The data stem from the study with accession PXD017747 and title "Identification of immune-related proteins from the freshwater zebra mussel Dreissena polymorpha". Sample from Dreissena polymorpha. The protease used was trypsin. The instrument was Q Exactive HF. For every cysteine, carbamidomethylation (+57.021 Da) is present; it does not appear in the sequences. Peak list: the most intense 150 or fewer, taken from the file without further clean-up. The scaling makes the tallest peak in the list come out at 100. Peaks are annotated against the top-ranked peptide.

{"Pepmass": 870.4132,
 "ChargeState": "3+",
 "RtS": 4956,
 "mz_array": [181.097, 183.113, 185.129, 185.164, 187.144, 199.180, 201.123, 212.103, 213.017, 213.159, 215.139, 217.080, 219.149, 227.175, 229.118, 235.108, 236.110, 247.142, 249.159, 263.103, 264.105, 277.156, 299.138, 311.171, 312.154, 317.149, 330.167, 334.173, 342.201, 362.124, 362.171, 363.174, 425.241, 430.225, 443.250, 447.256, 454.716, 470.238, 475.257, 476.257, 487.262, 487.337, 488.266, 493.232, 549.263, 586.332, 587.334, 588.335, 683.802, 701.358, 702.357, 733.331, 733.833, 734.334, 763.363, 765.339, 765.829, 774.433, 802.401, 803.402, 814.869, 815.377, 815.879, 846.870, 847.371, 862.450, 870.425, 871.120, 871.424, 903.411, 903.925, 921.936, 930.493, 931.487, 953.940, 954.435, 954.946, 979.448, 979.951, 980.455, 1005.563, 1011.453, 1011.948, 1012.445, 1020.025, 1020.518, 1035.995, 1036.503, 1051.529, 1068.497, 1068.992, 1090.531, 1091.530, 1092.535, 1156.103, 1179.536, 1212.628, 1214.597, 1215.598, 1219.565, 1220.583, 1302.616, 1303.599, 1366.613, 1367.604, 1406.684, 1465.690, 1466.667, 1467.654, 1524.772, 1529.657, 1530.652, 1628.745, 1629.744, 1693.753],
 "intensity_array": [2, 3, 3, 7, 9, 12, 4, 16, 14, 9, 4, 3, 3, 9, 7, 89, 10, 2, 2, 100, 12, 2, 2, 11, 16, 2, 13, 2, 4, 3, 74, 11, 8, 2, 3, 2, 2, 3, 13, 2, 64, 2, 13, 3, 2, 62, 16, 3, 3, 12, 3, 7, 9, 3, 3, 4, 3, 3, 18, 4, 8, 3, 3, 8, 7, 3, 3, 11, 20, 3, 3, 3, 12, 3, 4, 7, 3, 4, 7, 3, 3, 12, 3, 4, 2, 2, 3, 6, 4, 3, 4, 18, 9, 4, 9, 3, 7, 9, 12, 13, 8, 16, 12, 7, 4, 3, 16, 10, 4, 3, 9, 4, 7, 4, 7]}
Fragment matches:
487.262	y4+
586.332	y5+
701.358	y6+
802.401	y7+
930.493	y8+
1090.531	y9+
1219.565	y10+
1366.613	y11+
683.802	y11++
1529.657	y12+
765.339	y12++
846.870	y13++
903.411	y14++
953.940	y15++
1011.453	y16++
263.103	b2+
362.171	b3+
475.257	b4+
470.238	y4-NH3+
1302.616	y11-CH4SO+
1628.745	y13-CH4SO+
814.869	y13-CH4SO++
921.936	y15-CH4SO++
979.448	y16-CH4SO++
235.108	a2+
334.173	a3+
185.164	int. VL-CO
199.180	int. LL-CO
201.123	int. LD-CO
212.103	int. PN
213.159	int. VL
217.080	int. DT
219.149	int. FV-CO
227.175	int. LL
229.118	int. LD
247.142	int. FV
249.159	int. LY-CO
277.156	int. LY
311.171	int. VPN
312.154	int. DVP
330.167	int. LDT
342.201	int. LLD
443.250	int. LLDT
493.232	int. DTLY
236.110	a2+ 13C
264.105	b2+ 13C
363.174	b3+ 13C
476.257	b4+ 13C
488.266	y4+ 13C
587.334	y5+ 13C
588.335	y5+ 13C2
702.357	y6+ 13C
803.402	y7+ 13C
815.377	y13-CH4SO++ 13C
815.879	y13-CH4SO++ 13C2
847.371	y13++ 13C
954.435	y15++ 13C
979.951	y16-CH4SO++ 13C
980.455	y16-CH4SO++ 13C2
1011.948	y16++ 13C
1012.445	y16++ 13C2
1091.530	y9+ 13C
1092.535	y9+ 13C2
1530.652	y12+ 13C
1629.744	y13-CH4SO+ 13C
Peptide call: DFVLLDTLYYM(ox)ECKTDVPNTR (confident, 99%)
Modified residues: oxidation on M11; Molecular formula: C115H177N27O38S2; Precursor mass error: -0.4 ppm; Matched intensity: 76%; Bond coverage: 16 of 20
Probable co-eluting peptide: TLPNVYNYLINCVR (2+), giving b2+ 215.139, y6+ 774.433, y8+ 1051.529, y9+ 1214.597, y12+ 1524.772